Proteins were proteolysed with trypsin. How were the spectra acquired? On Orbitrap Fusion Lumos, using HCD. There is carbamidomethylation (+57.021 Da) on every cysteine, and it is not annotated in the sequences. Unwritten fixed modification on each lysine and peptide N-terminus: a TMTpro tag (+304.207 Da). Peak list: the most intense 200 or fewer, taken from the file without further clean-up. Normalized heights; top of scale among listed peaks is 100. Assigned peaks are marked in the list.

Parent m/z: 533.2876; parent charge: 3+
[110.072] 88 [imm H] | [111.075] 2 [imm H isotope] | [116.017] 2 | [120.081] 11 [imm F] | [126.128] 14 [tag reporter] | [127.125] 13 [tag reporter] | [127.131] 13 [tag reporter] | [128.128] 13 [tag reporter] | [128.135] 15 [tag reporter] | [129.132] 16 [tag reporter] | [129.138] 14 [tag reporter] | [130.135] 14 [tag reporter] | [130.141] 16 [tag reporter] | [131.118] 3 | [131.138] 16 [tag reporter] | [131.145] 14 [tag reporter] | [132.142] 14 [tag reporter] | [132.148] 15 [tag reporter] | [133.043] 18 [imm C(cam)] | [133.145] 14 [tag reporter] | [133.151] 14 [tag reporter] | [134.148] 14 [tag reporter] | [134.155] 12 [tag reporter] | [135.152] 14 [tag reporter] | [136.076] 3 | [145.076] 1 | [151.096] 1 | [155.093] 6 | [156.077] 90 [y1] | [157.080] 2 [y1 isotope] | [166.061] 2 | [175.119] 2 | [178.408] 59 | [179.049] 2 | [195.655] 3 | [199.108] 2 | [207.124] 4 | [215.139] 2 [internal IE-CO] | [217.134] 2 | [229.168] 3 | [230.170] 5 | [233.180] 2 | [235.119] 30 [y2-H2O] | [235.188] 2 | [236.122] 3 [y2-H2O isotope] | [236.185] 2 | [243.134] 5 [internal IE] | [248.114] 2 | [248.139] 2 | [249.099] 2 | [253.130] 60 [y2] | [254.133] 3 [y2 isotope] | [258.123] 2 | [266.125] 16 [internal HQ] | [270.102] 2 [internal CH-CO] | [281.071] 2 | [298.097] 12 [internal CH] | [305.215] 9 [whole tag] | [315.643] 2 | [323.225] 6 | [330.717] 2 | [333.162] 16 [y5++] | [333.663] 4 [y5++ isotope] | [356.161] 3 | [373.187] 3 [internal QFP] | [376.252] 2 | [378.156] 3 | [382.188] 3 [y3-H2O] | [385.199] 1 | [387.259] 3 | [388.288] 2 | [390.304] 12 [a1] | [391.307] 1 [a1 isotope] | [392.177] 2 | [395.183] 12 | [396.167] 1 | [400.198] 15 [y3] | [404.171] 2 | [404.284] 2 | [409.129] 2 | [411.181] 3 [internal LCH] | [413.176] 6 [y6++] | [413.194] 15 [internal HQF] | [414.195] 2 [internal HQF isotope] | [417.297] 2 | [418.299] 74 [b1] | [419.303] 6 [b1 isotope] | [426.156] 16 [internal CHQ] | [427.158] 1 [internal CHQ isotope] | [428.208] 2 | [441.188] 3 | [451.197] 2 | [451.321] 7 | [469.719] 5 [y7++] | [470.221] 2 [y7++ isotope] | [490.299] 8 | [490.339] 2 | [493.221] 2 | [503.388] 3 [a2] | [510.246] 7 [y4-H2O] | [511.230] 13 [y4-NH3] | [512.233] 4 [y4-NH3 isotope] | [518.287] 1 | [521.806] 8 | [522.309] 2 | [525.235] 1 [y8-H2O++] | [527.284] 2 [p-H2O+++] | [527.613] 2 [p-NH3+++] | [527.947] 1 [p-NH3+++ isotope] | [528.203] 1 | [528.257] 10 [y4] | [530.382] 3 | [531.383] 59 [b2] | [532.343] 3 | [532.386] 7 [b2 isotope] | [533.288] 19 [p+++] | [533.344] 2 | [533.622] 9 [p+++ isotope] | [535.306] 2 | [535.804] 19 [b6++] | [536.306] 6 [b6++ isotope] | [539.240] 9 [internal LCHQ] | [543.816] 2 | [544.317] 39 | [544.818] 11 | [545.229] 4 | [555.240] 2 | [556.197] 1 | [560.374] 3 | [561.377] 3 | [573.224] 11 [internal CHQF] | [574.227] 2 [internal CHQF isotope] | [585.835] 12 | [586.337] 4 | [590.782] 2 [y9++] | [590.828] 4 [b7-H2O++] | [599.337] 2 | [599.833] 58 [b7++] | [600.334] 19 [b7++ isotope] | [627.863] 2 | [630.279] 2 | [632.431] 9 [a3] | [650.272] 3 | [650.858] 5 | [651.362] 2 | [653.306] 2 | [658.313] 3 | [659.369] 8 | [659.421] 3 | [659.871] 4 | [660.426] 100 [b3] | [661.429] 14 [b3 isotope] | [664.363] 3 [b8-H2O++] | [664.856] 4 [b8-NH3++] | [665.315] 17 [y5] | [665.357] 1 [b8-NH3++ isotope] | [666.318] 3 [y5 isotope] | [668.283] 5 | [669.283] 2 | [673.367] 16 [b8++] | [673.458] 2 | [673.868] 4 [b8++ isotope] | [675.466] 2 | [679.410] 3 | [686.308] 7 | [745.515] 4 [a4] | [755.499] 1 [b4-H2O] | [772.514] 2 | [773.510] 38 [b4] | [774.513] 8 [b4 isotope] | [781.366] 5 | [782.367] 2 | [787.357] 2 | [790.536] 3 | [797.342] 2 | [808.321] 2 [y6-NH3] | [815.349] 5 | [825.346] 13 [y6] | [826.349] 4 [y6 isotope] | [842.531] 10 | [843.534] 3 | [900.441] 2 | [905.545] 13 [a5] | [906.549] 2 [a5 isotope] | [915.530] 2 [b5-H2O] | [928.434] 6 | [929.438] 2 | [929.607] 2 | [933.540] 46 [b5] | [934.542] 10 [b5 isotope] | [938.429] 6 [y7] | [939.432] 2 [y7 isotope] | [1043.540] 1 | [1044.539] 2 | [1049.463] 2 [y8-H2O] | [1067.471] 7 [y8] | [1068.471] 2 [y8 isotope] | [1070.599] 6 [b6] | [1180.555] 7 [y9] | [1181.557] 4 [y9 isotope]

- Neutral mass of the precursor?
  That works out to 1596.841 Da: (m/z − 1.00728) × 3.

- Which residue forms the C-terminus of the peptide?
  Histidine [H].

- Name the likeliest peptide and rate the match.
  IIELCHQFPH
Posterior probability: 0.99

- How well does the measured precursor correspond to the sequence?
  Compared with the calculated m/z (533.2875), the error amounts to +0.2 ppm.

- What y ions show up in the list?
  y1, y2, y3, y4, y5, y6, y7, y8 and y9.

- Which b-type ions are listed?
  b1, b2, b3, b4, b5, b6, b7 and b8.

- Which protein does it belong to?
  DNA-directed RNA polymerase III subunit RPC6 (POLR3F, Q9H1D9), residues 22 to 31.